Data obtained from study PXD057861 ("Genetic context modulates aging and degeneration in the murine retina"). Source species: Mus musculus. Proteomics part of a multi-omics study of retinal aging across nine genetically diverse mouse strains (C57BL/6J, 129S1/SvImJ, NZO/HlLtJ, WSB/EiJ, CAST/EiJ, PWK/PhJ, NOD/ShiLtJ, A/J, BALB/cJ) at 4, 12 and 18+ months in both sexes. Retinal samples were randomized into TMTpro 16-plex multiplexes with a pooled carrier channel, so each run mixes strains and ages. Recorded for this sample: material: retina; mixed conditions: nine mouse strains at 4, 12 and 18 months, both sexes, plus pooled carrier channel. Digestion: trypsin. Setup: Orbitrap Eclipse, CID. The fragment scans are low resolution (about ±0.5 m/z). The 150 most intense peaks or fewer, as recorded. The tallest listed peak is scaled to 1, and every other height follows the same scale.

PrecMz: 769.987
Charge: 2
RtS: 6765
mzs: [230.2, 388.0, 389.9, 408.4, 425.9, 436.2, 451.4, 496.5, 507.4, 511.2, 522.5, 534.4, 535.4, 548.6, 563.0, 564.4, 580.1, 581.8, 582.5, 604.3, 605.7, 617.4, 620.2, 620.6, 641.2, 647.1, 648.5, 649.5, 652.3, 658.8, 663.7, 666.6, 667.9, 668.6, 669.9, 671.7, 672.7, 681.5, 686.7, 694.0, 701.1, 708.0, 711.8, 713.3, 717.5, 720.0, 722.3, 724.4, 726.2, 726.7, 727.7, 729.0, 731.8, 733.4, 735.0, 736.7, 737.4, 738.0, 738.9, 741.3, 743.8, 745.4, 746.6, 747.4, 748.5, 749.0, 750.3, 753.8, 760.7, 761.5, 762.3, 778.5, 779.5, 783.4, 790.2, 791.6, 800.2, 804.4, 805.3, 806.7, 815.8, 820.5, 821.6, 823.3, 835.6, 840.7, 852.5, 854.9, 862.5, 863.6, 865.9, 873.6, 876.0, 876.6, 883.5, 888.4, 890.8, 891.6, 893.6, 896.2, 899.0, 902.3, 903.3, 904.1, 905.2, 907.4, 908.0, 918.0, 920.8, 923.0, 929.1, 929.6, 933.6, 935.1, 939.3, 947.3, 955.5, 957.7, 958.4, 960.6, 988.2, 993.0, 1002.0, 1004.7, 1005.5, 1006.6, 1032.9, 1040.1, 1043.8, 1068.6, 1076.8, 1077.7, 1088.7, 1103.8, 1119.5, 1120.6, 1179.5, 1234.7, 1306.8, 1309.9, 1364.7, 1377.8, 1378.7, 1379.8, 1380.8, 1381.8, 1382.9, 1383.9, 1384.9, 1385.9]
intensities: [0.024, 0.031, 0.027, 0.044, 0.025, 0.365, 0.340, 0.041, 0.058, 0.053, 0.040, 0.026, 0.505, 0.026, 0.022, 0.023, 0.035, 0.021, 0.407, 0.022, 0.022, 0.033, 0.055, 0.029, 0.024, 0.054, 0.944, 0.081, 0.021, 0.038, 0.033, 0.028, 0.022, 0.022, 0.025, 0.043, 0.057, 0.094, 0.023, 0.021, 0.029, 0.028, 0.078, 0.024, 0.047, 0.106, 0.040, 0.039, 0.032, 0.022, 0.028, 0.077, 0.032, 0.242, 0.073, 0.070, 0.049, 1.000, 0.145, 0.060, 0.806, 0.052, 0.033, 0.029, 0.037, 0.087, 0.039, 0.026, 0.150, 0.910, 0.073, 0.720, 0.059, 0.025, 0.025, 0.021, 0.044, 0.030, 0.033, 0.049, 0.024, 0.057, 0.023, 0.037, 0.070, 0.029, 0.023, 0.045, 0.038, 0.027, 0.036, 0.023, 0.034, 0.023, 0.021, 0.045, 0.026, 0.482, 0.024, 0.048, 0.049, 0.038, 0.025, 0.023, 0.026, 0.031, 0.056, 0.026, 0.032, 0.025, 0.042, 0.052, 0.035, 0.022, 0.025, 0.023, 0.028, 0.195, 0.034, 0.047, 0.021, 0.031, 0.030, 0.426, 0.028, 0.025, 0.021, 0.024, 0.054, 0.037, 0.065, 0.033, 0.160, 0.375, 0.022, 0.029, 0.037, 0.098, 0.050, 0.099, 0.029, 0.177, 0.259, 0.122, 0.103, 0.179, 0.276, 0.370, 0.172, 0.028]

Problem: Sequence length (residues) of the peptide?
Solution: Peptide length = 8 residues.

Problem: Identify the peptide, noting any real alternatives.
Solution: [TMTpro]-MVLLPVMK[TMTpro]
ID confidence: 0.99
Next best: nothing close

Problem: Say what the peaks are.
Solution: 648.5 b3, 778.5 y4, 535.4 b2, 891.6 y5, 1004.7 y6, 582.5 y2, 1103.8 y7, 436.2 b1, 451.4 y1, 957.7 b6, 1088.7 b7, 681.5 y3, 649.5 b3+i, 779.5 y4+i, 507.4 a2, 408.4 a1, 840.7 b5-H2O, 1005.5 y6+i, 564.4 y2-H2O